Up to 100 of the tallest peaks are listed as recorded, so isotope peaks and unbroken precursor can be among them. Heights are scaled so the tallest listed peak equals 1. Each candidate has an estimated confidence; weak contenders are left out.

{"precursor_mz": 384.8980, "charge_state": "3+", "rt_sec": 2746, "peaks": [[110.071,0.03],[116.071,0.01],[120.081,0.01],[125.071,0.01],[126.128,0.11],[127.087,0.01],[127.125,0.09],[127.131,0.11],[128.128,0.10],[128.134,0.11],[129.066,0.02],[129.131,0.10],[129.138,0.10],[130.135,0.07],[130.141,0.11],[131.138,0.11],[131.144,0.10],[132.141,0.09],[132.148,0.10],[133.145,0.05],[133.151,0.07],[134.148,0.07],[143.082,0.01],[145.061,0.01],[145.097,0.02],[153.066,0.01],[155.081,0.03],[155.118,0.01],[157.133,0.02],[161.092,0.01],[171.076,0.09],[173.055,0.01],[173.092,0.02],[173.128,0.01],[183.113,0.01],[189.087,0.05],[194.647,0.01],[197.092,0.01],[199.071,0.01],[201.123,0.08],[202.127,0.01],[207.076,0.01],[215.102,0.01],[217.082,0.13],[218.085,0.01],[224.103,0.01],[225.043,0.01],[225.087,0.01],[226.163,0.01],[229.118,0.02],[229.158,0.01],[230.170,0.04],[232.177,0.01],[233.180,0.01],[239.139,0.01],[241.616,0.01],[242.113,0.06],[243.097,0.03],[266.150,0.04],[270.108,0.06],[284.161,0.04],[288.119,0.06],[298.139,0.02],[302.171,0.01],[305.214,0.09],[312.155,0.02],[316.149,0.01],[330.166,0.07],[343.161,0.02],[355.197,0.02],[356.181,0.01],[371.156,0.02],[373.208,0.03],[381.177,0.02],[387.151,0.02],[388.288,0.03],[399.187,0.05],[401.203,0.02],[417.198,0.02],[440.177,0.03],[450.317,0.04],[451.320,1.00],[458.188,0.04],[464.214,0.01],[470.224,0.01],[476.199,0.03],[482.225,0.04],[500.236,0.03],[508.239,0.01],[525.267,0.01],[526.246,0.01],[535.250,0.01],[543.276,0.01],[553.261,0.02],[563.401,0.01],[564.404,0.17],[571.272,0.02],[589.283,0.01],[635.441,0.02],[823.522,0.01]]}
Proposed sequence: TDISTALK(tmtpro) 99%
PTMs: a TMTpro tag on K8; Molecular formula: C44[13C]7H90N10[15N]2O17; Cleavages seen: 6 of 7; Taxon: Rattus norvegicus
Fragment annotation:
451.320  y1
564.404  y2
217.082  b2
127.131  reporter ion
126.128  reporter ion
131.138  reporter ion
128.134  reporter ion
130.141  reporter ion
128.128  reporter ion
132.148  reporter ion
129.138  reporter ion
129.131  reporter ion
131.144  reporter ion
132.141  reporter ion
305.214  cleaved tag
127.125  reporter ion
201.123  IS internal
330.166  b3
133.151  reporter ion
130.135  reporter ion
134.148  reporter ion
189.087  a2
399.187  b4-18
133.145  reporter ion
500.236  b5-18
373.208  ISTA internal
155.081  TA-18 internal
173.092  TA internal
229.118  DI internal
145.097  TA-28 internal
571.272  b6-18
298.139  DIS-18 internal
635.441  y3
417.198  b4
312.155  b3-18
316.149  DIS internal
302.171  a3
183.113  IS-18 internal
199.071  b2-18
226.163  y1^2
589.283  b6
173.128  IS-28 internal
823.522  y5
218.085  b2 M+1
202.127  IS internal M+1

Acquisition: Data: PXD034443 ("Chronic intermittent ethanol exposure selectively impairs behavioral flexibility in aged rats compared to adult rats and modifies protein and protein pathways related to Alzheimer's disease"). This sample is of Rattus norvegicus origin. Sample conditions: material: hippocampus; time: young adult (8 weeks old at start); tmt mix: ethanol gavage and water gavage rats; fraction: 18. Cleavage enzyme: trypsin. MS instrument: Q Exactive HF.